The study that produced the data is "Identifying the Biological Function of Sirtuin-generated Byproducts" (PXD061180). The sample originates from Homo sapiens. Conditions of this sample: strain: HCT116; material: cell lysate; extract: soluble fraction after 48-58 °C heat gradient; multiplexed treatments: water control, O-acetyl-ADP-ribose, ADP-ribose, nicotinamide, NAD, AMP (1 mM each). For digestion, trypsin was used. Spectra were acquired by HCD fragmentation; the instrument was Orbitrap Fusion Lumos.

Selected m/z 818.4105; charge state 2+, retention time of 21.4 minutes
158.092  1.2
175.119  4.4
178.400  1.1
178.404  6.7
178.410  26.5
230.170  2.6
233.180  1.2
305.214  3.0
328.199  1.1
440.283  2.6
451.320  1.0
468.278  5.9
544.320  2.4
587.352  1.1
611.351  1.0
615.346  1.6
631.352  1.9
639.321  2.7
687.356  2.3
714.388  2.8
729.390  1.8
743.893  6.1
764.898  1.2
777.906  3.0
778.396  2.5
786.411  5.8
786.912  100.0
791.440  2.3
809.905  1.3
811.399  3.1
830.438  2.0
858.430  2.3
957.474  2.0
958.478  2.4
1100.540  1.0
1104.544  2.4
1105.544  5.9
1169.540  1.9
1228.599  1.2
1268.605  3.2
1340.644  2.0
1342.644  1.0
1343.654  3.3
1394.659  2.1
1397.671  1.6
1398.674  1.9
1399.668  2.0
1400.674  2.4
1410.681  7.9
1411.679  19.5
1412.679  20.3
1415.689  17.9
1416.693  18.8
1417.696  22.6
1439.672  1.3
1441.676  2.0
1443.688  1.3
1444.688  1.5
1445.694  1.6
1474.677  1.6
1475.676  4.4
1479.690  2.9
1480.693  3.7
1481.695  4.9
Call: (+304.21)-YFNEM(+15.99)SAQGLR (fairly high)
Modified residues: a TMTpro tag on the N-terminus and oxidation on M5
Chemical formula: C65[13C]7H111N17[15N]2O22S
Mass error: +1.0 ppm
Cleavages seen: 7 of 10
Protein: Coiled-coil domain-containing protein 6 (CCDC6, Q16204)
Residues whose order the peaks leave open: A7-L10
Marked peaks:
- y1-NH3, 158.092
- y1, 175.119
- intact tag, 305.214
- y3-NH3, 328.199
- a1, 440.283
- b1, 468.278
- y5, 544.320
- a2, 587.352
- b2, 615.346
- y6, 631.352
- y7-CH4SO, 714.388
- b3, 729.390
- prec-CH4SO++, 786.411
- a4, 830.438
- b4, 858.430
- y9-CH4SO, 957.474
- y9-CH4SO iso1, 958.478
- y10-CH4SO, 1104.544
- b10-H2O, 1443.688
- b10-H2O iso1, 1444.688
- b10-H2O iso2, 1445.694